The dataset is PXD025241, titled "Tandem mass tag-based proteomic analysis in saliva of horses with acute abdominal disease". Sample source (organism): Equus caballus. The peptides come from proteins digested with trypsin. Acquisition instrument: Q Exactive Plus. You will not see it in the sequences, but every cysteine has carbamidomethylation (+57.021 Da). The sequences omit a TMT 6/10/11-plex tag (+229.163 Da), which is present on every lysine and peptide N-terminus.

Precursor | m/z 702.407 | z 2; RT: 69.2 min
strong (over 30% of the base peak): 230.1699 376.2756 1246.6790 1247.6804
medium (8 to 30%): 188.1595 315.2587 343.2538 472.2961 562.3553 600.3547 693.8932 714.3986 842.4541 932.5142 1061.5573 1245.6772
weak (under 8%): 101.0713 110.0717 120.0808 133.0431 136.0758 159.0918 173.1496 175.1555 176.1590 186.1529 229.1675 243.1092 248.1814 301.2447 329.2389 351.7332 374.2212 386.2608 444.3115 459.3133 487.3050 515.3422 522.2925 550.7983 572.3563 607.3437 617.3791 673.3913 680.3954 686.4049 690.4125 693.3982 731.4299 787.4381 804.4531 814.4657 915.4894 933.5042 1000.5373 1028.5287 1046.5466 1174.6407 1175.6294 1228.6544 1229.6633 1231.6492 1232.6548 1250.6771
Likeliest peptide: LEQNQWK (99%)
Formula: C58[13C]8H104N14[15N]2O17; Intensity explained: 61%; Bond coverage: 6 of 6; Protein match: Fc gamma binding protein (FCGBP, A0A3Q2I7S8); Location: 1025-1031; Taxon: Equus caballus; Neutral mass: 1402.799 Da; Stretches of unproven order: none
Peak labels: 376.2756 (y1+), 562.3553 (y2+), 690.4125 (y3+), 804.4531 (y4+), 932.5142 (y5+), 1061.5573 (y6+), 343.2538 (b1+), 472.2961 (b2+), 600.3547 (b3+), 714.3986 (b4+), 842.4541 (b5+), 1028.5287 (b6+), 673.3913 (y3-NH3+), 915.4894 (y5-NH3+), 315.2587 (a1+), 572.3563 (a3+), 686.4049 (a4+), 814.4657 (a5+), 1000.5373 (a6+), 693.3982 (parent-H2O++), 693.8932 (parent-NH3++), 243.1092 (internal-QN), 101.0713 (imm. Q), 159.0918 (imm. W), 230.1699 (intact tag)